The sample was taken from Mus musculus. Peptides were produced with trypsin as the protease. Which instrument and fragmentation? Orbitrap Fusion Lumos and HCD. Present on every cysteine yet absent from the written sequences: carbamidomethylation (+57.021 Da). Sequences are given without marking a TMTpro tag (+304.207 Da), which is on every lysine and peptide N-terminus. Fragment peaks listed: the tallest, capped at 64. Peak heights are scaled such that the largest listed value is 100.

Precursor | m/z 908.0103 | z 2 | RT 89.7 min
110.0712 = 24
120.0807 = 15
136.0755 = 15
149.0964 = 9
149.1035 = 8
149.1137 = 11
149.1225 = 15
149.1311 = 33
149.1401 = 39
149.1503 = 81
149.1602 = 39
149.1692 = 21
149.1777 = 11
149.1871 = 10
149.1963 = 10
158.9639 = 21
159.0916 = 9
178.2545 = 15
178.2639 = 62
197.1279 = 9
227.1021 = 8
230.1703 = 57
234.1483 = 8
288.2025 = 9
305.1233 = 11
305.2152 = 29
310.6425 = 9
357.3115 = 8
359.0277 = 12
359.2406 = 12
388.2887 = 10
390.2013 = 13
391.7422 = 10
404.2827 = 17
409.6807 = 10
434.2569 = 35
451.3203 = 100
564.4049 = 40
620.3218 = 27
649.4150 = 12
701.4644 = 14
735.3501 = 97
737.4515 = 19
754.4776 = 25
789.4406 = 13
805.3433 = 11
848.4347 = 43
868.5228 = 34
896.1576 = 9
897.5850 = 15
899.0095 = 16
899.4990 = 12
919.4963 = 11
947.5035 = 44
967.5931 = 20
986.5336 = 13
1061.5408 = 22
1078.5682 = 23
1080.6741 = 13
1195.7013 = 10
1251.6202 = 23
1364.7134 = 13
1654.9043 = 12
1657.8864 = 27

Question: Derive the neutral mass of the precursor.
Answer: 1814.006 Da. Working: subtract the proton mass 1.00728 from the m/z, then multiply by 2.

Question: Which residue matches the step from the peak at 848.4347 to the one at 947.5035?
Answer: Here the gap is 99.0688, a match for valine (V) with its residue mass of 99.0684.

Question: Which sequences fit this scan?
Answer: {"EADDIVNW(+3.99)LK": 0.90}

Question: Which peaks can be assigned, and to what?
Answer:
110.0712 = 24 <?>
120.0807 = 15 <?>
136.0755 = 15 <?>
149.0964 = 9 <?>
149.1035 = 8 <?>
149.1137 = 11 <?>
149.1225 = 15 <?>
149.1311 = 33 <?>
149.1401 = 39 <?>
149.1503 = 81 <?>
149.1602 = 39 <?>
149.1692 = 21 <?>
149.1777 = 11 <?>
149.1871 = 10 <?>
149.1963 = 10 <?>
158.9639 = 21 <?>
159.0916 = 9 <immonium W>
178.2545 = 15 <?>
178.2639 = 62 <?>
197.1279 = 9 <?>
227.1021 = 8 <?>
230.1703 = 57 <?>
234.1483 = 8 <?>
288.2025 = 9 <?>
305.1233 = 11 <NW(+3.99) internal>
305.2152 = 29 <tag ion>
310.6425 = 9 <?>
357.3115 = 8 <?>
359.0277 = 12 <?>
359.2406 = 12 <?>
388.2887 = 10 <?>
390.2013 = 13 <?>
391.7422 = 10 <?>
404.2827 = 17 <?>
409.6807 = 10 <?>
434.2569 = 35 <b1>
451.3203 = 100 <y1>
564.4049 = 40 <y2>
620.3218 = 27 <b3>
649.4150 = 12 <?>
701.4644 = 14 <?>
735.3501 = 97 <b4>
737.4515 = 19 <y3-NH3>
754.4776 = 25 <y3>
789.4406 = 13 <?>
805.3433 = 11 <?>
848.4347 = 43 <b5>
868.5228 = 34 <y4>
896.1576 = 9 <?>
897.5850 = 15 <?>
899.0095 = 16 <p-H2O^2>
899.4990 = 12 <p-NH3^2>
919.4963 = 11 <?>
947.5035 = 44 <b6>
967.5931 = 20 <y5>
986.5336 = 13 <?>
1061.5408 = 22 <b7>
1078.5682 = 23 <?>
1080.6741 = 13 <y6>
1195.7013 = 10 <y7>
1251.6202 = 23 <b8>
1364.7134 = 13 <b9>
1654.9043 = 12 <?>
1657.8864 = 27 <?>